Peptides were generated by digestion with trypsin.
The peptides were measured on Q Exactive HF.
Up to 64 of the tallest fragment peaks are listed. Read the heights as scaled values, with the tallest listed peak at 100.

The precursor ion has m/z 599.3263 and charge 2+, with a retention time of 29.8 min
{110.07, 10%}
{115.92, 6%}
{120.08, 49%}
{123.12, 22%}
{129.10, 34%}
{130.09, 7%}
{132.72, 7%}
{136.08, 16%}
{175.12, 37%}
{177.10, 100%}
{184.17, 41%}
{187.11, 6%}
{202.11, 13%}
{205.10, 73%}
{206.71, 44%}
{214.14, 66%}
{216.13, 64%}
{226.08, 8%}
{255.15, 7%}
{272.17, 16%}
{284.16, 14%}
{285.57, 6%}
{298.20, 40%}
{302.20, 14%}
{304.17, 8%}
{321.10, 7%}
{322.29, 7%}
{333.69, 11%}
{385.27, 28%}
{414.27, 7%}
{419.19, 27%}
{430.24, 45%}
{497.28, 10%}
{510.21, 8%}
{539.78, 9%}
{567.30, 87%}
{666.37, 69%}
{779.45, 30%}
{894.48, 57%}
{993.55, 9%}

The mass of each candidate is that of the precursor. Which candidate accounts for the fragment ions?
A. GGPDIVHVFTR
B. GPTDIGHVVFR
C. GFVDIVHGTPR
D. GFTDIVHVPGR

Candidate C. In terms of matched b and y ions, the counts are 1 for A, 1 for B, 14 for C and 4 for D.

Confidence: 0.99
Assignments:
110.07 imm. H
120.08 imm. F
175.12 y1
177.10 a2
205.10 b2
255.15 y2-NH3
272.17 y2
284.16 y5++
304.17 b3
333.69 y6++
419.19 b4
430.24 y4
497.28 y9++
567.30 y5
666.37 y6
779.45 y7
894.48 y8
993.55 y9